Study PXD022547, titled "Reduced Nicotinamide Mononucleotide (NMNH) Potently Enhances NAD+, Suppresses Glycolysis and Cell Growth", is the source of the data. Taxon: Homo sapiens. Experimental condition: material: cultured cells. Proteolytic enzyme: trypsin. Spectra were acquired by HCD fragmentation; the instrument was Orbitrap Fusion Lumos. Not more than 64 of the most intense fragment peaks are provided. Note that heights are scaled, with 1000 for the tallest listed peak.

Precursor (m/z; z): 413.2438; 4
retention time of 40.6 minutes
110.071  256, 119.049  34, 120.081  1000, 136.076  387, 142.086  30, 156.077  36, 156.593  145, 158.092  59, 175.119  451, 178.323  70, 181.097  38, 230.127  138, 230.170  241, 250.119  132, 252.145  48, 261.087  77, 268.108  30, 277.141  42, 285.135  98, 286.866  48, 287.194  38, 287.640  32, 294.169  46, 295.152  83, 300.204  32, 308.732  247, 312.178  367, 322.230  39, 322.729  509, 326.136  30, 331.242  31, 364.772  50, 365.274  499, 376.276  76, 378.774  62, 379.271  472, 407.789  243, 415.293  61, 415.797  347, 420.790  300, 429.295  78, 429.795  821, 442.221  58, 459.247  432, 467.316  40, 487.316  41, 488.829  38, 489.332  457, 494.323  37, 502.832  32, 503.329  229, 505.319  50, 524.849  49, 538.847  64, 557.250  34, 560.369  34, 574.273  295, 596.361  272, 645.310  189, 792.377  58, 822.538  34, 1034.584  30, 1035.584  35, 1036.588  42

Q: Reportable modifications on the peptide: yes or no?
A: Yes, modified as follows: a TMT 6/10/11-plex tag on the N-terminus and a TMT 6/10/11-plex tag on K2.

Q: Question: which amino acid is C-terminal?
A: R, arginine.

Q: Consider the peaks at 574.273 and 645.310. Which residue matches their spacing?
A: The interval measures 71.037 and matches alanine (A), residue mass 71.037.

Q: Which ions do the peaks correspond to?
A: y1 +R = 175.119 | y2 +H = 312.178 | y2++ = 156.593 | y3 +F = 459.247 | y3++ = 230.127 | y4 +D = 574.273 | y4++ = 287.640 | y5 +A = 645.310 | y6 +F = 792.377 | b1 +(+229.16)-G = 287.194 | b2++ +K(+229.16) = 322.729 | b3++ +I = 379.271 | b4++ +T = 429.795 | b5++ +F = 503.329 | b6++ +A = 538.847 | b7++ +D = 596.361 | y1-NH3 = 158.092 | y2-H2O = 294.169 | y2-NH3 = 295.152 | y3-NH3 = 442.221 | y4-NH3 = 557.250 | b4-H2O++ = 420.790 | b5-H2O++ = 494.323 | int. FH = 285.135 | immonium H = 110.071 | immonium F = 120.081 | cleaved tag = 230.170

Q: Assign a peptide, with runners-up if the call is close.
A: {"(+229.16)-GK(+229.16)ITFADFHR": "99%"}